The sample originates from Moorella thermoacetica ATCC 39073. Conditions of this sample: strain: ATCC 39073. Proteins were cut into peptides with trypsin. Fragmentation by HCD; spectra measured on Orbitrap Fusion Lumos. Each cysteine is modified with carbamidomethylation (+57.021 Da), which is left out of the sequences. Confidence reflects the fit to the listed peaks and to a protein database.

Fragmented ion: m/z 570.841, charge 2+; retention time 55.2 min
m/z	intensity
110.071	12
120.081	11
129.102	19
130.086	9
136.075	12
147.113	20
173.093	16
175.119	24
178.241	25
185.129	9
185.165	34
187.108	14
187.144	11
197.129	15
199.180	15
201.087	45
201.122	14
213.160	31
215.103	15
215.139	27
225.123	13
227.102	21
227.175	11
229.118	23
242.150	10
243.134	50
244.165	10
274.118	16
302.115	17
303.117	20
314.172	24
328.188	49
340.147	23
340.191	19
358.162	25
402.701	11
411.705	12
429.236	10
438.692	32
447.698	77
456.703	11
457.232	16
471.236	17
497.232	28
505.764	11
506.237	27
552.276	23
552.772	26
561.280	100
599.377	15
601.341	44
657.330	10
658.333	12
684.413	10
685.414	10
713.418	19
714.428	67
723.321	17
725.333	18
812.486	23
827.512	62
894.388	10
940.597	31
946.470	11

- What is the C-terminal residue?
  R (arginine).

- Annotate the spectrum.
  175.119 y1 +R
601.341 y5
714.428 y6 +L
827.512 y7 +L
940.597 y8 +I
201.087 b2 +AE
314.172 b3 +I
173.093 a2

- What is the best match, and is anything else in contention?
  {"AEILLNQAIR": 0.99}